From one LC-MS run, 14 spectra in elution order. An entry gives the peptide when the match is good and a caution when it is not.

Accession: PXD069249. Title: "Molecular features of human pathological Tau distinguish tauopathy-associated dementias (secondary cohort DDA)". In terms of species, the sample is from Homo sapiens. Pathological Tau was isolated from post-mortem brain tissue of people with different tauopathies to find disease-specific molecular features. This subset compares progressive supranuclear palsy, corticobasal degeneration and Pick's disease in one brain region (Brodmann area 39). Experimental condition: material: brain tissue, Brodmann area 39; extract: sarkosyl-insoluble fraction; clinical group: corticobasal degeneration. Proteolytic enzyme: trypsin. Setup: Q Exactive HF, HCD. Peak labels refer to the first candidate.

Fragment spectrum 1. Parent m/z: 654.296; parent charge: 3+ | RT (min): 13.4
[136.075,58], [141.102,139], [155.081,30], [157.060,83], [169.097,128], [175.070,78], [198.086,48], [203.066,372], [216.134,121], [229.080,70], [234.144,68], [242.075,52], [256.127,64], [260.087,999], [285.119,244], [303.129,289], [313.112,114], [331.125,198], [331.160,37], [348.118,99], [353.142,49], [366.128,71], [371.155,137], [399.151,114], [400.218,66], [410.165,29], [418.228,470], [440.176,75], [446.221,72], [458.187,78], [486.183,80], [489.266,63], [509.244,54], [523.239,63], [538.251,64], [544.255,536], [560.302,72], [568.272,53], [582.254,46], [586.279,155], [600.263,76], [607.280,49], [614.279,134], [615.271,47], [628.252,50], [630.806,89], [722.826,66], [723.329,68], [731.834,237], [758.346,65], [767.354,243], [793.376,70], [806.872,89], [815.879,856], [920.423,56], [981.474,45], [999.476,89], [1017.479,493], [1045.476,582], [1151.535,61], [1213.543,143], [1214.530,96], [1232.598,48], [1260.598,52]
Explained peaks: 234.144 [y2+ +SK], 418.228 [y4+ +PS], 489.266 [y5+ +A], 560.302 [y6+ +A], 920.423 [y10+], 1017.479 [y11+ +P], 509.244 [y11++], 1260.598 [y13+ +S(+27.99)K], 630.806 [y13++], 731.834 [y15++ +SD], 767.354 [y16++ +A], 815.879 [y17++ +P], 203.066 [b2+ +SD], 260.087 [b3+ +G], 331.125 [b4+ +A], 216.134 [y2-H2O+], 400.218 [y4-H2O+], 999.476 [y11-H2O+], 722.826 [y15-H2O++], 758.346 [y16-H2O++], 806.872 [y17-H2O++], 242.075 [b3-H2O+], 313.112 [b4-H2O+], 410.165 [b5-H2O+], 628.252 [b14-NH3++], 175.070 [a2+], 303.129 [a4+], 141.102 [internal AP-CO], 155.081 [internal PG], 169.097 [internal AP], 256.127 [internal PAS], 371.155 [internal PASD], 458.187 [internal PGSSE], 486.183 [internal PASDS(+27.99)], 614.279 [internal PASDS(+27.99)K], 723.329 [y15-H2O++ isotope]
Assignment: SDGAPASDS(+27.99)KPGSSEAAPSSK
Probability correct: 80%
Other contenders: SDGAPAS(+27.99)DSKPGSSEAAPSSK - 5%; none of these - 15%
Source protein: Brain acid soluble protein 1 (BASP1, P80723)
Taxon: Homo sapiens
Precursor neutral mass: 1959.866 Da

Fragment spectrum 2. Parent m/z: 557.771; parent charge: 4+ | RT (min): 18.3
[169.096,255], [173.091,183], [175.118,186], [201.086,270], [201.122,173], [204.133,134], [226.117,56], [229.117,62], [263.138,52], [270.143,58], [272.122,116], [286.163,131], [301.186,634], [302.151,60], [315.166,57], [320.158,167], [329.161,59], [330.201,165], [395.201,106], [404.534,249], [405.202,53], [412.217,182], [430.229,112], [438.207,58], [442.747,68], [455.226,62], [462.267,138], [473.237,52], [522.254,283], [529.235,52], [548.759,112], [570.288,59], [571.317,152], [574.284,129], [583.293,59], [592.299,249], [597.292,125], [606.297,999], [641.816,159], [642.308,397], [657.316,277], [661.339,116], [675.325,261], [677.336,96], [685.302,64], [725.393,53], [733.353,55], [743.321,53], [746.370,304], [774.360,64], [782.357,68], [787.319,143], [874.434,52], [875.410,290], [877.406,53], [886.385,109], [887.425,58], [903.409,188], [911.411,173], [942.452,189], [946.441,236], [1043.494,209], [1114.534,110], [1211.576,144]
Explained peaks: 204.133 [y2+ +GK], 301.186 [y3+ +P], 430.229 [y4+ +E], 642.308 [y6+ +PD], 942.452 [y9+ +GS(+27.99)K], 1043.494 [y10+ +T], 522.254 [y10++], 1211.576 [y12+ +PA], 606.297 [y12++], 404.534 [y12+++], 641.816 [y13++ +A], 677.336 [y14++ +A], 315.166 [b3+ +KGE], 473.237 [b5+ +GT], 574.284 [b6+ +T], 675.325 [b7+ +T], 746.370 [b8+ +A], 875.410 [b9+ +E], 438.207 [b9++], 946.441 [b10+ +A], 1114.534 [b12+ +AP], 412.217 [y4-H2O+], 597.292 [y12-H2O++], 169.096 [b2-NH3+], 455.226 [b5-H2O+], 657.316 [b7-H2O+], 329.161 [b7-H2O++], 548.759 [b12-H2O++], 173.091 [internal TA], 201.086 [internal AE], 270.143 [internal PAT], 272.122 [internal AEA], 570.288 [internal PATGS(+27.99)K]
Assignment: KGEGTTTAEAAPATGS(+27.99)KPDEPGK
Probability correct: 85%
Other contenders: none of these - 15%
Mods: formylation on S16
Calculated monoisotopic mass: 2227.0604 Da
Explained intensity: 68%
Cleavages seen: 15 of 22
Source protein: Neuromodulin (GAP43, P17677)
Taxon: Homo sapiens
Precursor neutral mass: 2227.055 Da
Order taken from the database: K1-E3, G4-T5, G15-K17, P18-D19, G22-K23

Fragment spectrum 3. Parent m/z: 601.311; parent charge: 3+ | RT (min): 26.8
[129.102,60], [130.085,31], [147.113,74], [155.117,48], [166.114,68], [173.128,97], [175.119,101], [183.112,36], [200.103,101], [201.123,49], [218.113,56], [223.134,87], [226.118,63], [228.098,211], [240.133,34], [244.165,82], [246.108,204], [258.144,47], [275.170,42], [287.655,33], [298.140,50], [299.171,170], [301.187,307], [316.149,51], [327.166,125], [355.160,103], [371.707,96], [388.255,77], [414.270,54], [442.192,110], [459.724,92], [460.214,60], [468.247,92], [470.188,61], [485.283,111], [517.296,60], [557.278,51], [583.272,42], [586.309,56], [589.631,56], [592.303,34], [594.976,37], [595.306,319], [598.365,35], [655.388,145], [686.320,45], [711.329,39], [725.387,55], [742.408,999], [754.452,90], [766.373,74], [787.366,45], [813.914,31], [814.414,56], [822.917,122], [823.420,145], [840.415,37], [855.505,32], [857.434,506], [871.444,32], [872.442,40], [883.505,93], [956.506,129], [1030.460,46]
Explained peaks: 175.119 [y1+ +R], 166.114 [y2++ +R], 223.134 [y3++ +N], 287.655 [y4++ +E], 459.724 [y7++ +NTE], 766.373 [y13++], 822.917 [y14++ +L], 485.283 [b4+], 598.365 [b5+ +I], 655.388 [b6+ +G], 754.452 [b7+ +V], 883.505 [b8+ +E], 813.914 [b14++], 557.278 [y4-NH3+], 686.320 [y5-NH3+], 787.366 [y6-NH3+], 1030.460 [y8-NH3+], 814.414 [y14-NH3++], 855.505 [a8+], 594.976 [precursor-H2O+++], 595.306 [precursor-NH3+++], 299.171 [internal QIG], 823.420 [y14++ isotope]
Assignment: RLSQIGVENTEENRR at M+1
Probability correct: 90%
Mods: none
Calculated monoisotopic mass: 1799.9238 Da
Explained intensity: 31%
Cleavages seen: 11 of 14
Source protein: Fructose-bisphosphate aldolase C (ALDOC, P09972)
Taxon: Homo sapiens
Precursor neutral mass: 1800.911 Da (M+1 peak)
Order taken from the database: S3-Q4, N9-E11

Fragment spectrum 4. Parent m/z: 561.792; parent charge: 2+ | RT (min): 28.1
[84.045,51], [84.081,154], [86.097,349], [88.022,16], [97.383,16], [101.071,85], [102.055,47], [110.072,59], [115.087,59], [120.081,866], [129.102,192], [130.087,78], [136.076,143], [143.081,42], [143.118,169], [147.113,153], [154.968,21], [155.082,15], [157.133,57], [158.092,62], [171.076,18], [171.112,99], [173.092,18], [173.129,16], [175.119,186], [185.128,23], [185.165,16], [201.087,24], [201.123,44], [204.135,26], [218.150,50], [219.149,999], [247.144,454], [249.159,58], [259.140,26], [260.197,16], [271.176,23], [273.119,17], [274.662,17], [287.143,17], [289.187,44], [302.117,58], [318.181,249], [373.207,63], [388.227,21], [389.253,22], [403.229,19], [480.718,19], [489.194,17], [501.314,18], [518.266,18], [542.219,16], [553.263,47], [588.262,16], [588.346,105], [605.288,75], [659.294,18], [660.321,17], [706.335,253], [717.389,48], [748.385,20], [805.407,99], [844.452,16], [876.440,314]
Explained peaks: 147.113 [y1+ +K], 218.150 [y2+ +A], 289.187 [y3+ +A], 403.229 [y4+ +N], 605.288 [y6+ +SS(+27.99)], 706.335 [y7+ +T], 805.407 [y8+ +V], 876.440 [y9+ +A], 247.144 [b2+ +FV], 318.181 [b3+ +A], 129.102 [y1-H2O+], 130.087 [y1-NH3+], 201.123 [y2-NH3+], 271.176 [y3-H2O+], 588.262 [y6-NH3+], 219.149 [a2+], 115.087 [internal AA-CO], 143.081 [internal AA], 143.118 [internal VA-CO], 171.112 [internal VA], 84.081 [K-NH3 immonium], 120.081 [F immonium]
Assignment: FVAVTSS(+27.99)NAAK
Probability correct: 70%
Other contenders: FVAVTS(+27.99)SNAAK - 20%
Source protein: Dihydropyrimidinase-related protein 5 (DPYSL5, Q9BPU6)
Taxon: Homo sapiens
Precursor neutral mass: 1121.569 Da

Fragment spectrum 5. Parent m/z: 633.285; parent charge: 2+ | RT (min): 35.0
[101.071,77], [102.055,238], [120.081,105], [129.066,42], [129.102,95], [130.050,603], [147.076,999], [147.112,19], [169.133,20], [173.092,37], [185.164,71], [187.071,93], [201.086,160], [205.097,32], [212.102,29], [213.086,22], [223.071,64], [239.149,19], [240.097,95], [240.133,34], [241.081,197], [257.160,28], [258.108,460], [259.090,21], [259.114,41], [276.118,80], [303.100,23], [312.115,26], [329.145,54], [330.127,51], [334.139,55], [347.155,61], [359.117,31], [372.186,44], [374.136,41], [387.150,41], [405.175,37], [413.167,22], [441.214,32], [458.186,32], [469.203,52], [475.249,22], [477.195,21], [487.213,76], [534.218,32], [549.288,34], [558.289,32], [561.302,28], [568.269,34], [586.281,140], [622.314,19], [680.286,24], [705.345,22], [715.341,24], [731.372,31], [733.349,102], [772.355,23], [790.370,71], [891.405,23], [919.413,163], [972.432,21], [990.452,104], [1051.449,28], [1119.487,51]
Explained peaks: 147.076 [y1+ +Q], 276.118 [y2+ +E], 347.155 [y3+ +A], 680.286 [y6+ +FGE], 257.160 [b2+ +KQ], 372.186 [b3+ +N(+0.98)], 487.213 [b4+ +D], 586.281 [b5+ +V], 733.349 [b6+ +F], 790.370 [b7+ +G], 919.413 [b8+ +E], 990.452 [b9+ +A], 1119.487 [b10+ +E], 129.066 [y1-H2O+], 130.050 [y1-NH3+], 258.108 [y2-H2O+], 259.090 [y2-NH3+], 329.145 [y3-H2O+], 330.127 [y3-NH3+], 458.186 [y4-H2O+], 239.149 [b2-H2O+], 240.133 [b2-NH3+], 469.203 [b4-H2O+], 568.269 [b5-H2O+], 715.341 [b6-H2O+], 772.355 [b7-H2O+], 972.432 [b9-H2O+], 558.289 [a5+], 173.092 [internal EA-CO], 187.071 [internal GE], 201.086 [internal EA], 205.097 [internal FG], 334.139 [internal FGE], 359.117 [internal QN(+0.98)D], 387.150 [internal GEAE], 405.175 [internal FGEA], 477.195 [internal N(+0.98)DVF], 101.071 [Q immonium], 102.055 [E immonium], 120.081 [F immonium]
Assignment: KQN(+0.98)DVFGEAEQ
Probability correct: 99%
Mods: deamidation on N3
Calculated monoisotopic mass: 1264.5572 Da
Explained intensity: 81%
Cleavages seen: 9 of 10
Source protein: Rab GDP dissociation inhibitor alpha (GDI1, P31150)
Taxon: Homo sapiens
Precursor neutral mass: 1264.555 Da
Order taken from the database: K1-Q2

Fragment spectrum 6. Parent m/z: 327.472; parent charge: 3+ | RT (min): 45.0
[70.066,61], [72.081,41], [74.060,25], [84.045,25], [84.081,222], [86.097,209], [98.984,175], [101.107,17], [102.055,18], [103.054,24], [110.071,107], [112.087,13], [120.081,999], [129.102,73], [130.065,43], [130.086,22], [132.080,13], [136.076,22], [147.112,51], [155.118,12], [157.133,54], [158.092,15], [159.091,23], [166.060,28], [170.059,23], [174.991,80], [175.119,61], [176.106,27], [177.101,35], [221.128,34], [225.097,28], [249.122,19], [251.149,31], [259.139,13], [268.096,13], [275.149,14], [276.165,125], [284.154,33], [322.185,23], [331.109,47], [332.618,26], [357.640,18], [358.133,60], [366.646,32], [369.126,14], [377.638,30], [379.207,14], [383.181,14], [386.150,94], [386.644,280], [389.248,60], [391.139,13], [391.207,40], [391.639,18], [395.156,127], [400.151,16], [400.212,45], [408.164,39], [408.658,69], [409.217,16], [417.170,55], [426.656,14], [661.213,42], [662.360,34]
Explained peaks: -
Assignment: unidentified
Precursor neutral mass: 979.394 Da

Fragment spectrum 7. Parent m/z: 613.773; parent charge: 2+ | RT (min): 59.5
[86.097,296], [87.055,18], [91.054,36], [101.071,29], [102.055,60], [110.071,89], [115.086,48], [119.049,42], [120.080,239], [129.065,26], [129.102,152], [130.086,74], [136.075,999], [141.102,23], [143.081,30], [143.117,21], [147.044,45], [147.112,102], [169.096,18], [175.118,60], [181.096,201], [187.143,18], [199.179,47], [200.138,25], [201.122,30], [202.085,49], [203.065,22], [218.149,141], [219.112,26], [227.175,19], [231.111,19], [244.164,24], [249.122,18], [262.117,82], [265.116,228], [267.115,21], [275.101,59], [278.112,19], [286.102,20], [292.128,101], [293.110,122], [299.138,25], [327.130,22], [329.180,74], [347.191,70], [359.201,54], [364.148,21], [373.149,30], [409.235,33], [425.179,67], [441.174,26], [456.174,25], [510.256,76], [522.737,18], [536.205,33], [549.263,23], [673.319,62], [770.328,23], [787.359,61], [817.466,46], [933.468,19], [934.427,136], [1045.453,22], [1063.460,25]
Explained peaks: 147.112 [y1+ +K], 218.149 [y2+ +A], 347.191 [y3+ +E], 510.256 [y4+ +Y], 673.319 [y5+ +Y], 787.359 [y6+ +N], 934.427 [y7+ +F], 1063.460 [y8+ +Q(+0.98)], 293.110 [b2+ +YQ(+0.98)], 129.102 [y1-H2O+], 130.086 [y1-NH3+], 200.138 [y2-H2O+], 201.122 [y2-NH3+], 329.180 [y3-H2O+], 770.328 [y6-NH3+], 1045.453 [y8-H2O+], 275.101 [b2-H2O+], 265.116 [a2+], 262.117 [internal FN], 278.112 [internal NY], 299.138 [internal YY-CO], 327.130 [internal YY], 364.148 [internal YEA], 425.179 [internal FNY], 441.174 [internal NYY], 456.174 [internal YYE], 87.055 [N immonium], 102.055 [E immonium], 120.080 [F immonium], 136.075 [Y immonium]
Assignment: YQ(+0.98)FNYYEAK
Probability correct: 90%
Other contenders: YQFNYYEAK at M+1 - 10%
Mods: deamidation on Q2
Calculated monoisotopic mass: 1225.5292 Da
Explained intensity: 66%
Cleavages seen: 8 of 8
Source protein: Hyaluronan and proteoglycan link protein 2 (HAPLN2, Q9GZV7)
Taxon: Homo sapiens
Precursor neutral mass: 1225.531 Da
Order taken from the database: none

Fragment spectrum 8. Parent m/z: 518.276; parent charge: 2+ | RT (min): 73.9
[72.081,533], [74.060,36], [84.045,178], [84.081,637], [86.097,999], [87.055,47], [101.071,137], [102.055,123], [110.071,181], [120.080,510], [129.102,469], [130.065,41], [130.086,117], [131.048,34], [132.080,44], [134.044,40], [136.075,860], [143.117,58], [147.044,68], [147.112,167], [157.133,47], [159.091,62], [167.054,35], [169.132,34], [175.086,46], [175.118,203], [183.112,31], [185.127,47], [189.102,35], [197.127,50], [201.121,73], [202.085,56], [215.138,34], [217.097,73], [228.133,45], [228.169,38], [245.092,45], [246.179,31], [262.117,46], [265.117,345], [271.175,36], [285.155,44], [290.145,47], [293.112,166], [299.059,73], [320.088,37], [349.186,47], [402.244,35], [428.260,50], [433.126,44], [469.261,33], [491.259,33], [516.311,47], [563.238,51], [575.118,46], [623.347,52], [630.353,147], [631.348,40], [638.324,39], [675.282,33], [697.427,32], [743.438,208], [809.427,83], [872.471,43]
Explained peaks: 175.118 [y1+ +R], 516.311 [y4+ +S(+27.99)LI], 630.353 [y5+ +N], 743.438 [y6+ +I], 872.471 [y7+ +E], 293.112 [b2+ +YE], 271.175 [y2-NH3+], 265.117 [a2+], 84.045 [E-H2O immonium], 86.097 [L/I immonium], 87.055 [N immonium], 102.055 [E immonium], 136.075 [Y immonium]
Assignment: YEINS(+27.99)LIR
Probability correct: 75%
Other contenders: none of these - 25%
Precursor neutral mass: 1034.537 Da

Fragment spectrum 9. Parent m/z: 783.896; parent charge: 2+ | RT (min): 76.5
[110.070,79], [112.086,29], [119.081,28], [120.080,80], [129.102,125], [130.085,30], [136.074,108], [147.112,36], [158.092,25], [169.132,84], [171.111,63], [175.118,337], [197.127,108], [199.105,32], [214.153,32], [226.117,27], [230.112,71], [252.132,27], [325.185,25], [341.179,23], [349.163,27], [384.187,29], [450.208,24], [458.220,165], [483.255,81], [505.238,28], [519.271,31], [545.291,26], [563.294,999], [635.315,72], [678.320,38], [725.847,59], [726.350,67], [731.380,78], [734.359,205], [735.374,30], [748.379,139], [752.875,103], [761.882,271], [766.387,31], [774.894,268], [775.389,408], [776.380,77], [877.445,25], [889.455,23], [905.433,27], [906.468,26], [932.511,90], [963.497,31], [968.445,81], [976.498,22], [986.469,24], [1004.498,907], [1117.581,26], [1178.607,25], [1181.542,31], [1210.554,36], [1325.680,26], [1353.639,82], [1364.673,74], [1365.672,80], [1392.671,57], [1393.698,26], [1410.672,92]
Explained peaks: -
Assignment: no peptide assigned
Precursor neutral mass: 1565.777 Da

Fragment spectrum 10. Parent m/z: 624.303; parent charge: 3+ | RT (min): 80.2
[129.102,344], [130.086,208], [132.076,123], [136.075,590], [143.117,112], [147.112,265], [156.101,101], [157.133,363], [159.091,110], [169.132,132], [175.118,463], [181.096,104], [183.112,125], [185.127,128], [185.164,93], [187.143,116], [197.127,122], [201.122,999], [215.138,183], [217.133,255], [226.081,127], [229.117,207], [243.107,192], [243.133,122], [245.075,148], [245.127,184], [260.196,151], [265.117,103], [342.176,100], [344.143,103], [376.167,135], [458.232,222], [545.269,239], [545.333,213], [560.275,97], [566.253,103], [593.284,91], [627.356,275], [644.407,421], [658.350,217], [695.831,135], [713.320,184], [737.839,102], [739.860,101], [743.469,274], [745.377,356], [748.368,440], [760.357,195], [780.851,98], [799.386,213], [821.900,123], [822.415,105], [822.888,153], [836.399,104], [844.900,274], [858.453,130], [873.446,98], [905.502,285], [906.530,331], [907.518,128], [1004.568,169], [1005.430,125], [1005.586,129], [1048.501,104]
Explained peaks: 147.112 [y1+ +K], 260.196 [y2+ +L], 187.143 [y3++ +L], 1048.501 [y10+], 593.284 [y11++ +H], 748.368 [y14++ +PVN], 821.900 [y15++ +F], 376.167 [b3+ +MPF], 129.102 [y1-H2O+], 130.086 [y1-NH3+], 739.860 [y14-NH3++]
Assignment: MPFPVNHGAS(+27.99)SEDTLLK
Probability correct: 15%
Other contenders: MPFPVNHGASS(+27.99)EDTLLK - 15%; MPFPVNHGASSEDT(+27.99)LLK - 5%; none of these - 65%
Precursor neutral mass: 1869.887 Da

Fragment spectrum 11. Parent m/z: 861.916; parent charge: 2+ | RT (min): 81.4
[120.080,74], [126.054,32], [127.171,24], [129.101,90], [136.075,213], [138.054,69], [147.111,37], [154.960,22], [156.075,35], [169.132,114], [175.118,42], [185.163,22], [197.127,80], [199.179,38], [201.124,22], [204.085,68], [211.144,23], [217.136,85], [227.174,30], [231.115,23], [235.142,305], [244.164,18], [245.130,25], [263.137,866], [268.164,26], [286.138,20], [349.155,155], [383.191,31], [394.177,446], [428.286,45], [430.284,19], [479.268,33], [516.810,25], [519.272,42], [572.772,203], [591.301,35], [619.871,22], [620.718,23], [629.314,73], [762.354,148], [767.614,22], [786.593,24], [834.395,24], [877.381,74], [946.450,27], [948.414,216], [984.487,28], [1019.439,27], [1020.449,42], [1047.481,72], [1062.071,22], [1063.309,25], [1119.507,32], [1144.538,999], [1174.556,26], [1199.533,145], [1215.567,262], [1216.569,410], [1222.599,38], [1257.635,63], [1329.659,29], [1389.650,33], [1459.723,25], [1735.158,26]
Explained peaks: 175.118 [y1+ +R], 591.301 [y4+ +Q(+0.98)C(+71.04)I], 1020.449 [y8+], 1119.507 [y9+ +V], 1216.569 [y10+ +P], 1329.659 [y11+ +L], 263.137 [b2+ +YV], 394.177 [b3+ +M], 1199.533 [y10-NH3+], 245.130 [b2-H2O+], 235.142 [a2+], 169.132 [internal PV-CO], 197.127 [internal PV], 211.144 [internal LP], 231.115 [internal VM], 268.164 [internal PVA], 286.138 [internal VAD], 383.191 [internal PVAD], 136.075 [Y immonium]
Assignment: YVMLPVADQDQ(+0.98)C(+71.04)IR
Probability correct: 75%
Other contenders: YVMLPVADQ(+0.98)DQC(+71.04)IR - 10%; none of these - 15%
Source protein: Haptoglobin (HP, P00738)
Taxon: Homo sapiens
Precursor neutral mass: 1721.817 Da

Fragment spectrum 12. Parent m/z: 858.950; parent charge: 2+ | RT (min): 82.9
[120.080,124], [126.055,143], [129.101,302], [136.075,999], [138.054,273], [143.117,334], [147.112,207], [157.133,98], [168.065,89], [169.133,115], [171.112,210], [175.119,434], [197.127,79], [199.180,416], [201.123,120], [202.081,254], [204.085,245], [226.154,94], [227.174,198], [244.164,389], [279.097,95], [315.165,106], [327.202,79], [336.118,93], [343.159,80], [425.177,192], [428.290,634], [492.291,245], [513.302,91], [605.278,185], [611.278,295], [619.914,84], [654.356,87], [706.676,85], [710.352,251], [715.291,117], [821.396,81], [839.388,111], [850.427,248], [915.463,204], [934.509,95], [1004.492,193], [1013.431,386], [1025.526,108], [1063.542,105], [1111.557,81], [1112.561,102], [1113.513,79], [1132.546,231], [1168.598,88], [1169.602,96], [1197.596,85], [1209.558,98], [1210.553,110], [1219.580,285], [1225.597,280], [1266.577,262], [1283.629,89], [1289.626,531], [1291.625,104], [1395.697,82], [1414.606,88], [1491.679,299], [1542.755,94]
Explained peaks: 175.119 [y1+ +R], 492.291 [y4+ +AVF], 934.509 [y8+], 1063.542 [y9+ +E], 1289.626 [y11+ +PE], 654.356 [b6+], 1025.526 [b9+ +ELE], 1225.597 [b11+ +AE], 1395.697 [b13+ +AV], 1542.755 [b14+ +F], 157.133 [a2+], 244.164 [a3+], 850.427 [precursor-NH3++], 120.080 [F immonium]
Assignment: ALSRPEELEAEAVFR
Probability correct: 99%
Mods: none
Calculated monoisotopic mass: 1715.8842 Da
Explained intensity: 23%
Cleavages seen: 7 of 14
Source protein: Dihydropyrimidinase-related protein 1 (CRMP1, Q14194)
Taxon: Homo sapiens
Precursor neutral mass: 1715.885 Da
Order taken from the database: A1-R4, P5-E6, L8-E9, A10-E11, A12-V13

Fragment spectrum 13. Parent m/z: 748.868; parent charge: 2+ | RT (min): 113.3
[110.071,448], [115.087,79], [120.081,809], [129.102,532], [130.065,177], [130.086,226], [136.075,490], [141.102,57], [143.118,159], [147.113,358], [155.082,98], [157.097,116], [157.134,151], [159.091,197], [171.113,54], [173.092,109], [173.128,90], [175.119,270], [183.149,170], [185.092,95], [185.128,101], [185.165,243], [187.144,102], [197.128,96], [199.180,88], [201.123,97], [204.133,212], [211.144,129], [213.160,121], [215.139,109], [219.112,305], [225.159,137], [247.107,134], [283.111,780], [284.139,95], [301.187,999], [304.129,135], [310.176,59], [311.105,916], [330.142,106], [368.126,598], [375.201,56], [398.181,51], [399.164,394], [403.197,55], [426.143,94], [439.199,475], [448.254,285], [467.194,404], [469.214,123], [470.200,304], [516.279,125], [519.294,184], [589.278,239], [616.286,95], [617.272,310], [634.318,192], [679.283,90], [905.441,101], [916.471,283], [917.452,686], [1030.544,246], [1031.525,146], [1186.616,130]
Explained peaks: 147.113 [y1+ +K], 204.133 [y2+ +G], 301.187 [y3+ +P], 448.254 [y4+ +F], 519.294 [y5+ +A], 634.318 [y6+ +N(+0.98)], 917.452 [y8+ +PW], 1186.616 [y11+ +GVL], 311.105 [b2+ +M(+15.99)Y], 368.126 [b3+ +G], 467.194 [b4+ +V], 129.102 [y1-H2O+], 130.086 [y1-NH3+], 247.107 [b2-CH4SO+], 304.129 [b3-CH4SO+], 403.197 [b4-CH4SO+], 516.279 [b5-CH4SO+], 283.111 [a2+], 439.199 [a4+], 155.082 [internal PG], 157.097 [internal GV], 183.149 [internal LP-CO], 185.165 [internal VL-CO], 211.144 [internal LP], 213.160 [internal VL], 219.112 [internal AF], 284.139 [internal PW], 399.164 [internal PWN(+0.98)], 470.200 [internal PWN(+0.98)A], 617.272 [internal PWN(+0.98)AF], 120.081 [F immonium], 136.075 [Y immonium], 159.091 [W immonium]
Assignment: M(+15.99)YGVLPWN(+0.98)AFPGK
Probability correct: 99%
Mods: oxidation on M1 and deamidation on N8
Calculated monoisotopic mass: 1495.7170 Da
Explained intensity: 73%
Cleavages seen: 10 of 12
Source protein: Myelin proteolipid protein (PLP1, P60201)
Taxon: Homo sapiens
Precursor neutral mass: 1495.721 Da
Order taken from the database: M1-Y2, P6-W7

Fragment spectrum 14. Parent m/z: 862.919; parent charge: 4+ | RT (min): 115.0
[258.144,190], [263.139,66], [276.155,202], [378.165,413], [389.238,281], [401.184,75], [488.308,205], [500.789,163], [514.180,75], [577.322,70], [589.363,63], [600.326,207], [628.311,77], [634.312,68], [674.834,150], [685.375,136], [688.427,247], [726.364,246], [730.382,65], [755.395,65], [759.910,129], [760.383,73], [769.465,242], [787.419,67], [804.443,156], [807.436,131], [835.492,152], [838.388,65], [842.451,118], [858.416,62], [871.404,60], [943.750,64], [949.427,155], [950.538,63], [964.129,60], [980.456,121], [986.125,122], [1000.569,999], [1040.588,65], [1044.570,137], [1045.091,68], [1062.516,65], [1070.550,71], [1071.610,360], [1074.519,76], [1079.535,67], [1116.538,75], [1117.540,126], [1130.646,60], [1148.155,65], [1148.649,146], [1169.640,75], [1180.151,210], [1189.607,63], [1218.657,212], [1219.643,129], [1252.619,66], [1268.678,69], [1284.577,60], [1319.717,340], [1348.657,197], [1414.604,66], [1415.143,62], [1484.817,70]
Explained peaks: 276.155 [y2+ +EK], 389.238 [y3+ +L], 488.308 [y4+ +V], 688.427 [y6+ +SI], 835.492 [y7+ +F], 1348.657 [y12+], 674.834 [y12++], 787.419 [y14++ +PK], 263.139 [b2+ +VY], 378.165 [b3+ +D], 628.311 [b5+ +LH], 258.144 [y2-H2O+], 858.416 [precursor-H2O++++], 514.180 [internal PGDED]
Assignment: VYDLHGSCSYVLAQVCHPKPGDEDFSIVLEK
Probability correct: 90%
Mods: none
Calculated monoisotopic mass: 3447.6479 Da
Explained intensity: 27%
Cleavages seen: 10 of 30
Source protein: IgGFc-binding protein (FCGBP, Q9Y6R7)
Taxon: Homo sapiens
Precursor neutral mass: 3447.647 Da
Order taken from the database: V1-Y2, L4-H5, G6-H17, P18-K19, P20-D24, S26-I27, E30-K31